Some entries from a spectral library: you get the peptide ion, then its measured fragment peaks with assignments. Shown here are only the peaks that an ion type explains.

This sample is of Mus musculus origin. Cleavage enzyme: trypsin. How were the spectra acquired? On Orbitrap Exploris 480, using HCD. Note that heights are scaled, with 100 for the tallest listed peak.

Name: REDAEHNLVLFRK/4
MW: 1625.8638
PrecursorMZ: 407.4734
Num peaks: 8
369.662 42 b6^2
401.180 13 b3
426.684 100 b7^2
450.286 25 y3
483.228 44 b8^2
563.365 48 y4
601.260 19 b5
738.316 17 b6
Estimated confidence: 0.99

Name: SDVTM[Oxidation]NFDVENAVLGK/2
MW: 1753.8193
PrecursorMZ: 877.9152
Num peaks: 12
204.134 89 y2
302.138 36 b3
317.219 98 y3
343.162 100 VEN internal
385.178 33 b4-H2O
403.183 42 b4
601.360 37 y6
730.418 64 y7
829.488 94 y8
944.509 98 y9
1091.577 55 y10
1205.622 89 y11
Estimated confidence: 0.99

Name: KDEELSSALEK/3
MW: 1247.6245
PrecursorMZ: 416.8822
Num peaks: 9
130.087 57 y1-NH3
147.113 100 y1
244.132 23 b2
276.155 23 y2
389.242 43 y3
502.214 51 b4
547.310 55 y5
615.294 21 b5
634.336 53 y6
Estimated confidence: 0.99